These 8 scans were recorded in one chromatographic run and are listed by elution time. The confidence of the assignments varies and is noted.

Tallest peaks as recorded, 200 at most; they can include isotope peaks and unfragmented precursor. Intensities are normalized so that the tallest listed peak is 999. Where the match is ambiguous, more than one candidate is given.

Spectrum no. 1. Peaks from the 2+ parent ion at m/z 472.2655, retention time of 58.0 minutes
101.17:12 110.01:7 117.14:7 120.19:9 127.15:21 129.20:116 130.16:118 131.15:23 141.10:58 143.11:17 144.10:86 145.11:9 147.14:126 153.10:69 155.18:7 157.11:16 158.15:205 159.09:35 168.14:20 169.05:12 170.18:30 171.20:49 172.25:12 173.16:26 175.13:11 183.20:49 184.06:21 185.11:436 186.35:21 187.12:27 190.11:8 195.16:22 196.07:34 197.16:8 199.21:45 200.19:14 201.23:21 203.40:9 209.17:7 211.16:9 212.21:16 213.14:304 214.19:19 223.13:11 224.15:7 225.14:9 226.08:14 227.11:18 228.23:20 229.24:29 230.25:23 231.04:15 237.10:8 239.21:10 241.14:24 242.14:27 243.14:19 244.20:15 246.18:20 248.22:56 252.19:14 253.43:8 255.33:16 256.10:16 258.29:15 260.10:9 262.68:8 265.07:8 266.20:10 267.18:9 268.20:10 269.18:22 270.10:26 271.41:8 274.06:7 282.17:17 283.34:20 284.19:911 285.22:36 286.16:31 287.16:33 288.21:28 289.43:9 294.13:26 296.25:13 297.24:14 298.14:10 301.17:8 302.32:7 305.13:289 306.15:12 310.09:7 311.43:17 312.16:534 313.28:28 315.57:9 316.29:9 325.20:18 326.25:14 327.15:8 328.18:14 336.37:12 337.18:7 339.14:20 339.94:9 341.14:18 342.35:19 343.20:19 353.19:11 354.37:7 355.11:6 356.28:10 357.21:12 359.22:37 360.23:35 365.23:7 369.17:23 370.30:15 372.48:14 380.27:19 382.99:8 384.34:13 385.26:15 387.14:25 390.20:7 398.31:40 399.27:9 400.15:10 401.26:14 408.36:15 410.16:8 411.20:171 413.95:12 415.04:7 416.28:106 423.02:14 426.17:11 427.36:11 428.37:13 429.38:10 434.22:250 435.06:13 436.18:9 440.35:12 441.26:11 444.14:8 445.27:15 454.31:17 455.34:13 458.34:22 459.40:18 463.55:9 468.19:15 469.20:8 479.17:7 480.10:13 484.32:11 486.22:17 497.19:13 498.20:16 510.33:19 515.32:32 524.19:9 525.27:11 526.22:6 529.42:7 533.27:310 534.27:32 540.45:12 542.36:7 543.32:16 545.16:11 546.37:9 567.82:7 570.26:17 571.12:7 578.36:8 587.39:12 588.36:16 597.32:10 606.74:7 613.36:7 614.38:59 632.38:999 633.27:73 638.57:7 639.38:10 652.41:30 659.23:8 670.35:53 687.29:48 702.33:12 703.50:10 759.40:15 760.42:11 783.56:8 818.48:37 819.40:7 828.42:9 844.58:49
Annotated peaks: y1-H2O 129.20 | y1-NH3 130.16 | y1 147.14 | y2 248.22 | a2 284.19 | y3-H2O 287.16 | b2-H2O 294.13 | y3 305.13 | b2 312.16 | b3 411.20 | y4-H2O 416.28 | y4 434.22 | y4 isotope 435.06 | y5-H2O 515.32 | y5 533.27 | y5 isotope 534.27 | y6-H2O 614.38 | y6 632.38 | y6 isotope 633.27 | y7 818.48 | y7 isotope 819.40
Best hit: [+26.0157]-VWVVEGTK (confidence 85%)
Precursor neutral mass: 942.516 Da

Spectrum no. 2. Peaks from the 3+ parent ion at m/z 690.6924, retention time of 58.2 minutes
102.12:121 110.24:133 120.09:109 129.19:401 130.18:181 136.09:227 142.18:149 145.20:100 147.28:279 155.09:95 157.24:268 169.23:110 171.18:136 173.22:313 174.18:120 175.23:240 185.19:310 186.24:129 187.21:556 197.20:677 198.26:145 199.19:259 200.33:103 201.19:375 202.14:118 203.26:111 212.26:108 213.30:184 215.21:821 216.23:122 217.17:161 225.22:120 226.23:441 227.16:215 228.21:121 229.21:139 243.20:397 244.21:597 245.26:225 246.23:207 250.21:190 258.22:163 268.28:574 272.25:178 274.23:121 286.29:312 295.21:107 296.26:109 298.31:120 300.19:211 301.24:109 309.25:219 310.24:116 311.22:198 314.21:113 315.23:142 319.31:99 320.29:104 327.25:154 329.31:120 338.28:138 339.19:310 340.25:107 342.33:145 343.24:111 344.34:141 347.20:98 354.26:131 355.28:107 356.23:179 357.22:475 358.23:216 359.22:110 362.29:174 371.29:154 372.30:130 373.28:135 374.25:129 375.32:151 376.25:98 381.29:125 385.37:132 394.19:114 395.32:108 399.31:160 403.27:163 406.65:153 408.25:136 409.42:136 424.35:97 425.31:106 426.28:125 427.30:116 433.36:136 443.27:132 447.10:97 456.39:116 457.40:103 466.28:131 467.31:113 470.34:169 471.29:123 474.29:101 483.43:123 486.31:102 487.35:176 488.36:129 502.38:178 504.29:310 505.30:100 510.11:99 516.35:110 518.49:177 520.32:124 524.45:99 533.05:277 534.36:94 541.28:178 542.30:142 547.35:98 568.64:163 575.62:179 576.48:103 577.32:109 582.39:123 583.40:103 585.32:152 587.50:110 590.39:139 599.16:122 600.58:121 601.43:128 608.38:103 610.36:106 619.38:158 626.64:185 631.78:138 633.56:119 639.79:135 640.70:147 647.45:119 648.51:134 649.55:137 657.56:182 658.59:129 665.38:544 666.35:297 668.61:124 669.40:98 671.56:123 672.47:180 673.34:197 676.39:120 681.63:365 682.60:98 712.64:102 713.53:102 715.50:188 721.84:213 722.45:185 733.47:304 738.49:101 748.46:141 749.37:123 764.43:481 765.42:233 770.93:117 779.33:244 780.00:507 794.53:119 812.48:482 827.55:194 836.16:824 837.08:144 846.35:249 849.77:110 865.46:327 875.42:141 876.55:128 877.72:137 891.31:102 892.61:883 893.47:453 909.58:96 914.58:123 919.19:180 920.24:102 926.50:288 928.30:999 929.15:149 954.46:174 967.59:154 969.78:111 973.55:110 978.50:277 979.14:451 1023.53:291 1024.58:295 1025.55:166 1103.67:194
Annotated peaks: y1-H2O 129.19 | a2 187.21 | b2 215.21 | b3 286.29 | y3 362.29 | b4 399.31 | y4 433.36 | y5 504.29 | y5 isotope 505.30 | y6 619.38 | y12^2+ or b12^2+ 657.56 | y15^2+ 836.16 | y16^2+ 892.61 | y17^2+ 928.30
Best hit: ITALLDELSSNRHDAASQK as its M+1 isotope (confidence 99%)
Precursor neutral mass: 2069.055 Da (M+1 peak)

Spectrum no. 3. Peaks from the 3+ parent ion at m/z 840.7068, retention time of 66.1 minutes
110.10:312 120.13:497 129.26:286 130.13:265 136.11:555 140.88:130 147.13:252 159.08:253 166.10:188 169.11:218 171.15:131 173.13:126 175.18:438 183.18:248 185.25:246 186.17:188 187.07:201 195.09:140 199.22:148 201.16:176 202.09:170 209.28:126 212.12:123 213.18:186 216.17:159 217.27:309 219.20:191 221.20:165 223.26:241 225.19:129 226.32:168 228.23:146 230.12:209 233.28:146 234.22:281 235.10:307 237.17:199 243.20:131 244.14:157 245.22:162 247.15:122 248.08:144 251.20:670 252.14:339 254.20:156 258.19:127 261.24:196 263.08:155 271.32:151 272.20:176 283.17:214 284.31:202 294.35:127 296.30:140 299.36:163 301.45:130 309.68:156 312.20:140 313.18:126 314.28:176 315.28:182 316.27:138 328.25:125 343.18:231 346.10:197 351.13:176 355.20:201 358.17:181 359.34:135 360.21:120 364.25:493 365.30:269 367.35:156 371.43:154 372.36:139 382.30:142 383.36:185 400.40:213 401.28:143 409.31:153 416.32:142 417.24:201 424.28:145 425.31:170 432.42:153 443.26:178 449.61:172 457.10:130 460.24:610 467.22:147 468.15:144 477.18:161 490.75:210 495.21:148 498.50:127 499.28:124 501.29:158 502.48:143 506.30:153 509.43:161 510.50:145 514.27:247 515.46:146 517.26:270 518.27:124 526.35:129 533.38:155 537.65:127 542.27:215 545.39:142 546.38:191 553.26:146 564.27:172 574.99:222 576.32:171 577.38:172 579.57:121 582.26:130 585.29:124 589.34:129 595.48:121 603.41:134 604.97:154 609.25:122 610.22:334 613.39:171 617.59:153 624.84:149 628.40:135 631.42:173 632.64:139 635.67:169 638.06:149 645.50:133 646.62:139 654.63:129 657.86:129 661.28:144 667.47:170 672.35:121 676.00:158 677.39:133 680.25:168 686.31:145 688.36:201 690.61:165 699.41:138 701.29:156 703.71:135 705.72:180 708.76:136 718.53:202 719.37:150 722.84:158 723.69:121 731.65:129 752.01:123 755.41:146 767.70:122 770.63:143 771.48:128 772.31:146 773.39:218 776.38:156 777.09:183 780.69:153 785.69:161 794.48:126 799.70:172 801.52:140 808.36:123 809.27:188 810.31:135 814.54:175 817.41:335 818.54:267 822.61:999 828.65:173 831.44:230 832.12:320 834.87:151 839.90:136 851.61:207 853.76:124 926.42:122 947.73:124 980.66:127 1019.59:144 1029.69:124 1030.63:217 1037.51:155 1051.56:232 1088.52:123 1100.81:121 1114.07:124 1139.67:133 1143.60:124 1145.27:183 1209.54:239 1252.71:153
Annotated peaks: imm(F) 120.13 | imm(Y) 136.11 | y1 147.13 | y2 234.22 | y4 460.24 | y5 589.34 | b7 817.41 | y9 1037.51 | b9 1051.56 | y11 1209.54
Best hit: DTSK[+57.0215]QTVYAFLGDGEM[+15.9949]DEPESK (confidence 60%) / [+57.0215]-DTSKQTVYAFLGDGEM[+15.9949]DEPESK (confidence 5%)
The peaks do not settle the modification site.
Precursor neutral mass: 2519.099 Da

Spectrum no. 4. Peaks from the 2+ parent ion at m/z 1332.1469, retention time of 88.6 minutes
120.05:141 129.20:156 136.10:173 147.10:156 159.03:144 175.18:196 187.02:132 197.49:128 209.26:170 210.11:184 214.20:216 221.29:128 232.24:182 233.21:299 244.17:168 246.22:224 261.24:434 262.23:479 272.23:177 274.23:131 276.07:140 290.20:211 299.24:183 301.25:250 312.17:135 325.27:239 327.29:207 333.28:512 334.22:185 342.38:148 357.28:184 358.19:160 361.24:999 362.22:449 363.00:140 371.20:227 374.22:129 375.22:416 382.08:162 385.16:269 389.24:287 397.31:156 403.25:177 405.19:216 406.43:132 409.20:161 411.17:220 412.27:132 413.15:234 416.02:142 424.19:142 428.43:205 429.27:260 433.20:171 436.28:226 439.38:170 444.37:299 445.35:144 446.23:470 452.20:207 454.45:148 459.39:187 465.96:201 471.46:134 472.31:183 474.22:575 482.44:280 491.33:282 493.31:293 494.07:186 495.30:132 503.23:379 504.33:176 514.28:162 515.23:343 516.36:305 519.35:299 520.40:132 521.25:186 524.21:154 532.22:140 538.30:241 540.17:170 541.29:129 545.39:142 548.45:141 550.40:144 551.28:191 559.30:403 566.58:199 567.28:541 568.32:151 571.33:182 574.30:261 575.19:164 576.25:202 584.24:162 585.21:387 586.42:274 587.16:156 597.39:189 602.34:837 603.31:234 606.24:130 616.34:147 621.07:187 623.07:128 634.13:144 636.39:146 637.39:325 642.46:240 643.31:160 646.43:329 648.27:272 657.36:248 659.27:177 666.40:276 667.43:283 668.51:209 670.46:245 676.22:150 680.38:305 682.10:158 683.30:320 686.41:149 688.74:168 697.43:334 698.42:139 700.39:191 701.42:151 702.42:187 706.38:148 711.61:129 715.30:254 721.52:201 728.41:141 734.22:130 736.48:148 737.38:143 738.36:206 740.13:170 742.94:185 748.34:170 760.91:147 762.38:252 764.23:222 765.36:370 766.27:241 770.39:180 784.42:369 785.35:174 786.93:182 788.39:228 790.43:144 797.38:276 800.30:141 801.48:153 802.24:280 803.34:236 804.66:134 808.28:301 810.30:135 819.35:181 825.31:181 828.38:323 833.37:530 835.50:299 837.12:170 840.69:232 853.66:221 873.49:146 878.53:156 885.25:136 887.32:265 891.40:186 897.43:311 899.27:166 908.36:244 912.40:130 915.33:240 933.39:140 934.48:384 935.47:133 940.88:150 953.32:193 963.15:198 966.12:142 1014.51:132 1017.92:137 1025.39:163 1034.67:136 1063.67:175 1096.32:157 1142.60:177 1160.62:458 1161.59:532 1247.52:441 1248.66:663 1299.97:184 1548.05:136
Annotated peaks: imm(Y) 136.10 | y1 147.10 | imm(W) 159.03 | b2 214.20 | y2 333.28 | b3 361.24 | y3-NH3 429.27 | y3 446.23 | b4 474.22 | y4 559.30 | a5 574.30 | b5-H2O 584.24 | b5-NH3 585.21 | b5 602.34 | b5 isotope 603.31 | y5 646.43 | y6-NH3 700.39 | b6-NH3 748.34 | b6 765.36 | y8 934.48 | y10-H2O or y20-H2O^2+ 1142.60 | y10 1160.62 | y11 1247.52
Best hit: VNM[+15.9949]LQYSTYSVISPEGC[+57.0215]ASILWK as its M+1 isotope (confidence 99%)
Precursor neutral mass: 2662.279 Da (M+1 peak)

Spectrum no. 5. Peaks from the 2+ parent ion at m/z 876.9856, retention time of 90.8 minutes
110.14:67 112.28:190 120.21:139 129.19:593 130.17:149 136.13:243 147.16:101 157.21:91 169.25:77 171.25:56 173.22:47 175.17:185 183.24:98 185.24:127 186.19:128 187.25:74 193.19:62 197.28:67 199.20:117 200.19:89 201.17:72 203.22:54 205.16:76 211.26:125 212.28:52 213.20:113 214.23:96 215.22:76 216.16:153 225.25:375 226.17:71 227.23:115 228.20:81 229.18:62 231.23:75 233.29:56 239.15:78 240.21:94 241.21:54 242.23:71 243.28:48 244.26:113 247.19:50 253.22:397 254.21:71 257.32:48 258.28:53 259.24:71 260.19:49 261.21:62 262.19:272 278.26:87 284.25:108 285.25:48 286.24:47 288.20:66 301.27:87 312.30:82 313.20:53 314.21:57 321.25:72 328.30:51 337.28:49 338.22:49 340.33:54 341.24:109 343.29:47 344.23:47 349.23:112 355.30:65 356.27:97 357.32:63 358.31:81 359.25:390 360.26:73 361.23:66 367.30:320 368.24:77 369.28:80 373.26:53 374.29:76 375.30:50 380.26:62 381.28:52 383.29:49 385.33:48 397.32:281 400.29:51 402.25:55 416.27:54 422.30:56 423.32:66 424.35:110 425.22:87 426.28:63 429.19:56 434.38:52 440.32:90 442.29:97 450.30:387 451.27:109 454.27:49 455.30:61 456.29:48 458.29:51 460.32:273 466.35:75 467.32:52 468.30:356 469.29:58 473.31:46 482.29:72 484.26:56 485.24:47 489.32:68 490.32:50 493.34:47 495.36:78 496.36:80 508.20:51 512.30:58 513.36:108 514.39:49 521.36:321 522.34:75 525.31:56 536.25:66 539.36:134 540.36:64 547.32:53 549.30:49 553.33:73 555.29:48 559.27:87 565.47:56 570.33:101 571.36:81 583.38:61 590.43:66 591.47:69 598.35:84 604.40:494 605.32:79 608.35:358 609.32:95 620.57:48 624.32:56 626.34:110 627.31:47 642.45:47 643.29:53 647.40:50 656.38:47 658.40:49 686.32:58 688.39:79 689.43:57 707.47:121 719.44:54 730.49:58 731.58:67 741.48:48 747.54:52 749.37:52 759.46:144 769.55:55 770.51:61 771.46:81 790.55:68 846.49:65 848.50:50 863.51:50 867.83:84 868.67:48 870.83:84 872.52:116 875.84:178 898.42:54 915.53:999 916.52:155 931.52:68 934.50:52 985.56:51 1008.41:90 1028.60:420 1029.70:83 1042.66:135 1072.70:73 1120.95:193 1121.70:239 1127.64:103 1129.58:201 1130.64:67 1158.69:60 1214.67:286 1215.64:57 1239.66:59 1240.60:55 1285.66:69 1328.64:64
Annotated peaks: y1-H2O 157.21 | y1 175.17 | a2 225.25 | b2 253.22 | b3-H2O 349.23 | b3 367.30 | b3 isotope 368.24 | y3-H2O 416.27 | a4 440.32 | b4-H2O 450.30 | b4 468.30 | b4 isotope 469.29 | b5-H2O 521.36 | b5 539.36 | b5 isotope 540.36 | y4 547.32 | a6 598.35 | y5 604.40 | y5 isotope 605.32 | b6 626.34 | b6 isotope 627.31 | b7-H2O 707.47 | y6 719.44 | y8 915.53 | y8 isotope 916.52 | y9 1028.60 | y9 isotope 1029.70 | a11 1121.70 | y10 1127.64 | y11 1214.67 | y11 isotope 1215.64 | y12 1285.66
Best hit: [+26.0157]-ILNTASVIPVDGLC[+57.0215]VR (confidence 90%)
Precursor neutral mass: 1751.957 Da

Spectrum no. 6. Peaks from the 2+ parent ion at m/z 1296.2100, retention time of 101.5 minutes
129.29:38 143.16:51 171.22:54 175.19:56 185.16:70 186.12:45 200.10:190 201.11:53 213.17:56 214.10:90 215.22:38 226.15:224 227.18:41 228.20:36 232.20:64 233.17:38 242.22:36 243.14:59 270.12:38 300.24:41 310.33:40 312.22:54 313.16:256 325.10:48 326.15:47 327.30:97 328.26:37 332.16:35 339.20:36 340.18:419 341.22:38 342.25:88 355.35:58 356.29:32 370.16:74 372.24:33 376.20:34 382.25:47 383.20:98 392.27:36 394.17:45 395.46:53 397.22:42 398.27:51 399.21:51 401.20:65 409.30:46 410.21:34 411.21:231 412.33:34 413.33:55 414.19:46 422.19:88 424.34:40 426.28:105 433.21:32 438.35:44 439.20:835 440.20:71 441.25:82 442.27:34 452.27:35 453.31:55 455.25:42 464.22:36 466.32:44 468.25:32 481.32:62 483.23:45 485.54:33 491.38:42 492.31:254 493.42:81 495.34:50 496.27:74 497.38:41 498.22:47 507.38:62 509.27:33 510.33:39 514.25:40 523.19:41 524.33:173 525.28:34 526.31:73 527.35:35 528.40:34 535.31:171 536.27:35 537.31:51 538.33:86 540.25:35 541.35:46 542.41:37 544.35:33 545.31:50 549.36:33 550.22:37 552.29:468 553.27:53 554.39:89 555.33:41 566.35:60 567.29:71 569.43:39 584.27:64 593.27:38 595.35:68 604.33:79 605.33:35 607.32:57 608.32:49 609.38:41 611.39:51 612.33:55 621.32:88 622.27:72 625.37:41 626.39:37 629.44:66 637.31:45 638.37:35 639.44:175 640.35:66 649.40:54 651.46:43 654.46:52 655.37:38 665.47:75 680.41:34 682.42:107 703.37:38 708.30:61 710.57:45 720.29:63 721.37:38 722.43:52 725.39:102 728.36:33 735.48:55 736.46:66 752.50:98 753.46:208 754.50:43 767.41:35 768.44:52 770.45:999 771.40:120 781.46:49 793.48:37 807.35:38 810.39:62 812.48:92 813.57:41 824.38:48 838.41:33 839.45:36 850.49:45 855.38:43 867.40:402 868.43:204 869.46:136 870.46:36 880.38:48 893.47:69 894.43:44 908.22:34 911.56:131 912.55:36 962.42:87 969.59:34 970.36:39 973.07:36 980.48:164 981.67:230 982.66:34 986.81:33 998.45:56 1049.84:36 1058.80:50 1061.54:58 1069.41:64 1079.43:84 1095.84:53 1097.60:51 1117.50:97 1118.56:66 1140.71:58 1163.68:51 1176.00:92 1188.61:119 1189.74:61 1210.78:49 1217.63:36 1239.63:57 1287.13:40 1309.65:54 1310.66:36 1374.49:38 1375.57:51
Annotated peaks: b2 200.10 | b3 313.16 | y3 332.16 | a4 398.27 | b4-NH3 409.30 | y4-H2O 413.33 | b4 426.28 | a5 526.31 | b5-NH3 537.31 | y5 545.31 | b5 554.39 | b5 isotope 555.33 | b6 682.42 | a7 725.39 | b7-H2O 735.48 | b7-NH3 736.46 | y7-H2O 752.50 | b7 753.46 | b7 isotope 754.50 | y7 770.45 | y7 isotope 771.40 | b8-NH3 793.48 | b8 810.39 | b9-H2O 893.47 | b9 911.56 | b9 isotope 912.55 | b10-H2O 980.48 | b10 998.45 | b11 1097.60 | b12 1210.78
Best hit: AQILQQAGTSVLAQANQVPQNVLSL (confidence 99%)
Precursor neutral mass: 2590.405 Da

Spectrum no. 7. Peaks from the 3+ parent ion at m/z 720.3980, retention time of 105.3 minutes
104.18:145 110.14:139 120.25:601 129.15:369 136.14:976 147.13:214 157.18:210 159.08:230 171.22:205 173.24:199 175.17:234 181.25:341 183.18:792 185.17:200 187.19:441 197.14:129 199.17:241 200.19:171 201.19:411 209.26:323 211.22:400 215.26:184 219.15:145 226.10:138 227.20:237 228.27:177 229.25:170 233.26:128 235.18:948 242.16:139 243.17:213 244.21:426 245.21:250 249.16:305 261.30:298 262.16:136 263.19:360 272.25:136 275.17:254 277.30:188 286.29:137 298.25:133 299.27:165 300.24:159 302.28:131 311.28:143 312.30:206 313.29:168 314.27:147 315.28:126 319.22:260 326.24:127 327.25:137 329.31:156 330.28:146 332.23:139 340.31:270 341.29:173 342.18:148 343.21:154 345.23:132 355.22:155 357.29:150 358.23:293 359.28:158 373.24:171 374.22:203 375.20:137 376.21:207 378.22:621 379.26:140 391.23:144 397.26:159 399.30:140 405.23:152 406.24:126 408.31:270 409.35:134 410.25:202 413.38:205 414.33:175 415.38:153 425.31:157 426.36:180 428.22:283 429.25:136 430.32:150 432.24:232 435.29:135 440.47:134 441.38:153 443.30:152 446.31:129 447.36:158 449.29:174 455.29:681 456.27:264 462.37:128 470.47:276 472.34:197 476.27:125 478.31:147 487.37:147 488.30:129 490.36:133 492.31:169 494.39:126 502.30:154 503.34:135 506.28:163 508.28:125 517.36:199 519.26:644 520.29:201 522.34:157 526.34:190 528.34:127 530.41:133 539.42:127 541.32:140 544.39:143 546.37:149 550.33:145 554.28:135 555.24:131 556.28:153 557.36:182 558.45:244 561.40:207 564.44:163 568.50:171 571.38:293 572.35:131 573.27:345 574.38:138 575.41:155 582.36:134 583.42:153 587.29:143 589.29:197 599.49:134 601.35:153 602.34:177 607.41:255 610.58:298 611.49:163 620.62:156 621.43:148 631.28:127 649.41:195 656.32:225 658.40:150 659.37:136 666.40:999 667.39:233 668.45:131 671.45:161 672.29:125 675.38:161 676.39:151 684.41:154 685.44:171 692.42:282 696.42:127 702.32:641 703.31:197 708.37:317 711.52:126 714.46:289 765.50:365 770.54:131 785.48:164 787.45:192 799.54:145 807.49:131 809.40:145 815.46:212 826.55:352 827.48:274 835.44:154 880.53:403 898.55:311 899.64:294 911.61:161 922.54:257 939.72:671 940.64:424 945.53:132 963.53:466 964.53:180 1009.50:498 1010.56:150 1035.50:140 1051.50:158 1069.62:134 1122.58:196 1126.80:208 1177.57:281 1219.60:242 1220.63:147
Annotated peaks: y1-H2O 129.15 | y1 147.13 | y3 374.22 | b4 472.34 | y6 or y13^2+ 656.32 | y15^2+ 770.54 | y8 826.55 | y9 939.72 | y9 isotope 940.64 | b11 1219.60 | b11 isotope 1220.63
Best hit: ETIQM[+15.9949]LDTLASIGIPANKVK as its M+1 isotope (confidence 50%) / TFLRYLC[+57.0215]C[+57.0215]FALNIVLKK (confidence 5%)
The evidence is split between these peptides.
Precursor neutral mass: 2158.172 Da (M+1 peak)

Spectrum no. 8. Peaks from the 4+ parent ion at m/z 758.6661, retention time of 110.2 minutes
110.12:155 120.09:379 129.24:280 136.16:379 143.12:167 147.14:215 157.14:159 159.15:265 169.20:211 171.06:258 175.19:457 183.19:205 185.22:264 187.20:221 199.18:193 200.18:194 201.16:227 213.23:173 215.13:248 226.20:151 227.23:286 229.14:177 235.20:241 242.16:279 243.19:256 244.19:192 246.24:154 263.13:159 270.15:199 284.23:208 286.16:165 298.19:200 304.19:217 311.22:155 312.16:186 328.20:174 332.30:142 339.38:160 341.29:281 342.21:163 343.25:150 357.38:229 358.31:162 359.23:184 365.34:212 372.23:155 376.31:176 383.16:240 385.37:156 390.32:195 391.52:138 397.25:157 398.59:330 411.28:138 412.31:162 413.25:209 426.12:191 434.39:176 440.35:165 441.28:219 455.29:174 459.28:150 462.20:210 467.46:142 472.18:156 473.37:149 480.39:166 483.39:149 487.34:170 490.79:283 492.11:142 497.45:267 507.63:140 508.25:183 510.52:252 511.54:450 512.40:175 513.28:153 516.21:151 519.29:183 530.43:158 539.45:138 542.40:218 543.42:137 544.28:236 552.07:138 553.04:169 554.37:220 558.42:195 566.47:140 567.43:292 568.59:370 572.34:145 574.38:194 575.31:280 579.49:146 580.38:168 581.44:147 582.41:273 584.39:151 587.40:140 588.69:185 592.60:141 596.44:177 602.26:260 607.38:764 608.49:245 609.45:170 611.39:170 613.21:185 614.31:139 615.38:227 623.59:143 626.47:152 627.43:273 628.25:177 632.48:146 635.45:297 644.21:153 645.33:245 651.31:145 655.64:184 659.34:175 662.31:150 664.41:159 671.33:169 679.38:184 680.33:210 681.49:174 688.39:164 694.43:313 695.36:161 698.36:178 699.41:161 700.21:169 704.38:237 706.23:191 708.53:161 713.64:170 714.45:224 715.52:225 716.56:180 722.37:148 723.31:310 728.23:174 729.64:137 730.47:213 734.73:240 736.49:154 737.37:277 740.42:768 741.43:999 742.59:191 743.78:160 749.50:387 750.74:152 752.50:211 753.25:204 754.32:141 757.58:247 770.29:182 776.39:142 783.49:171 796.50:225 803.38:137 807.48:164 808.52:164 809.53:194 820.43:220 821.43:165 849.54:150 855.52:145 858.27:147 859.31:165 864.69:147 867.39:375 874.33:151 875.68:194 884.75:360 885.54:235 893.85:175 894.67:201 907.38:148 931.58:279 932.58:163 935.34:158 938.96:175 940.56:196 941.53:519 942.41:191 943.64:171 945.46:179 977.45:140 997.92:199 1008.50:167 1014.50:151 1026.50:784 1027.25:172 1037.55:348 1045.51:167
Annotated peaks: imm(H) 110.12 | imm(Y) 136.16 | y1 175.19 | b2 242.16 | b3 or b7^2+ 341.29 | b4 440.35 | b5 511.54 | b5 isotope 512.40 | b6 582.41 | y5 607.38 | y5 isotope 608.49 | b8 796.50 | y7 807.48 | b9 867.39 | y15^2+ 884.75 | y16^2+ 941.53 | y18^2+ 1026.50 | b11 1037.55
Best hit: [+42.0106]-KAVVAAVDALGLLEEIKPHDLTVPYGDR (confidence 35%)
Precursor neutral mass: 3030.635 Da

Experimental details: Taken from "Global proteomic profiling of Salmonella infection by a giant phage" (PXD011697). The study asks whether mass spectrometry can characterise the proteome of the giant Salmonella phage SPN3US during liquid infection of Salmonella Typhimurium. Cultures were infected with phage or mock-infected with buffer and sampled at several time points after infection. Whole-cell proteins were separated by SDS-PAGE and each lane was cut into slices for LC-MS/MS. Proteins were proteolysed with trypsin. Spectra from Orbitrap Fusion Lumos. The fragment scans are low resolution (about ±0.5 m/z).